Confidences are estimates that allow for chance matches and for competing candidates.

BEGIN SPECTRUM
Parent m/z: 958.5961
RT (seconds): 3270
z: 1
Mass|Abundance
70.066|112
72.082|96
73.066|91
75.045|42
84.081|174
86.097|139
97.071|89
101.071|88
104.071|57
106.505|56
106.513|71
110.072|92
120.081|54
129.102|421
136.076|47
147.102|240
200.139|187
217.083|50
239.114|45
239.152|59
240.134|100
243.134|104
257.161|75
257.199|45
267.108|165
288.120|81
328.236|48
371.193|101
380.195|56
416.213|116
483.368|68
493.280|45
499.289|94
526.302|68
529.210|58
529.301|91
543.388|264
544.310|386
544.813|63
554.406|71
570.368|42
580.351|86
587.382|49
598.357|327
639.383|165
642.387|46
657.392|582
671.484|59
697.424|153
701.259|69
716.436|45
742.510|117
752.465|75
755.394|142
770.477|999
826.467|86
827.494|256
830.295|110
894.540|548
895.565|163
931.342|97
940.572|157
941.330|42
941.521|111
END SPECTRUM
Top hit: SEAKKLLGL
Match confidence: very high, 99%
Modified residues: none | Molecular formula: C43H79N11O13 | Calculated mass: 957.5859 Da | Error: +3.1 ppm | Explained intensity: 43% | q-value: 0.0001 | Source protein: Nuclear autoantigenic sperm protein (NASP, P49321) | Position in protein: 41-49 | Measured neutral mass: 957.589 Da | Stretches of unproven order: S1-E2
Assigned peaks:
  543.388 y5
  671.484 y6
  742.510 y7
  217.083 b2
  288.120 b3
  416.213 b4
  544.310 b5
  657.392 b6
  770.477 b7
  827.494 b8
  526.302 b5-H2O
  639.383 b6-H2O
  752.465 b7-H2O
  940.572 precursor-H2O
  328.236 AKK internal
  483.368 KKLL internal
  84.081 imm(K-NH3)
  86.097 imm(L/I)

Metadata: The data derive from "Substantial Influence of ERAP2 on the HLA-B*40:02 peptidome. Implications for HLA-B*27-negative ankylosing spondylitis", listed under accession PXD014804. Species of origin: Homo sapiens. Recorded for this sample: strain: HMy2.C1R transfected with HLA-B*40:02; material: B lymphoblastoid cells; extract: HLA class I-bound peptides (W6/32 immunoaffinity, acid elution). Measurement was carried out with no protease digestion. Instrument = Q Exactive; fragmentation = HCD.